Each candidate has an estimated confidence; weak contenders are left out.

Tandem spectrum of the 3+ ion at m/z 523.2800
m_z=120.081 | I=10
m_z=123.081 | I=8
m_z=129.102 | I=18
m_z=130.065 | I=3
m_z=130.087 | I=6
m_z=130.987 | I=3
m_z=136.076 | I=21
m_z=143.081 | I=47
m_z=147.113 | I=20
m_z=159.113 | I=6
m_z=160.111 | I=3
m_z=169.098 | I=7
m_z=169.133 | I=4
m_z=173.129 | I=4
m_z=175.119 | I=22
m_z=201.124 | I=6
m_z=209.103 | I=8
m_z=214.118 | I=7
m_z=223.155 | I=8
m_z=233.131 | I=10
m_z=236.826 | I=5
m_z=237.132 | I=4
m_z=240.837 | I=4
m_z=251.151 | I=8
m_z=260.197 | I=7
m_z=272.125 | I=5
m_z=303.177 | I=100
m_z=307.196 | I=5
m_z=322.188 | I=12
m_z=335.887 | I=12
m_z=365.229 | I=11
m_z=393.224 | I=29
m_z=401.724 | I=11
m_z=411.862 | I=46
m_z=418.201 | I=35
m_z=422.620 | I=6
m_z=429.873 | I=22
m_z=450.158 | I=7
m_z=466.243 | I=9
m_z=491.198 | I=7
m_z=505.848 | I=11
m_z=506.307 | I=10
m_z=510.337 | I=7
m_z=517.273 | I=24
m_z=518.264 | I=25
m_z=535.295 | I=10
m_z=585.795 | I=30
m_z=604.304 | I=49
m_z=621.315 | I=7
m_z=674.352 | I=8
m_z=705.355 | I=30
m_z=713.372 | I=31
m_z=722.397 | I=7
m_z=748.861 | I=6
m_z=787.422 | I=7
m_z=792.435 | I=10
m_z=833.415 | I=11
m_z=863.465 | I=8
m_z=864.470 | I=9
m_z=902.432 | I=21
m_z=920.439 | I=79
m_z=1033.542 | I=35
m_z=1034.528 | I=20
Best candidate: AAALAHISGATSVDQR
Match confidence: almost certain, 99%
Alternative assignments: none
Chemical formula: C65H110N22O23
Explained intensity: 59%
Observed mass: 1566.818 Da
Order not shown by the fragments: none
Annotated peaks: y2 = 303.177, y9 = 920.439, y5 = 604.304, b2 = 143.081, y3 = 418.201, y14^2 = 713.372, y11^2 = 585.795, y6 = 705.355, ALAH internal = 393.224, y4 = 517.273, y1 = 175.119, y9-H2O = 902.432, LAH internal = 322.188, y8 = 833.415, b6 = 535.295, b9 = 792.435, b10 M+1 = 864.470, HI internal = 251.151, AH internal = 209.103, b10 = 863.465, HI-CO internal = 223.155, y12^2 = 621.315, b3 = 214.118, IS internal = 201.124, IS-CO internal = 173.129

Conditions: The sample was sourced from Homo sapiens. Sample details: run type: fraction series; strain: HEK293; material: cells; fraction: 15. Ions fragmented via HCD.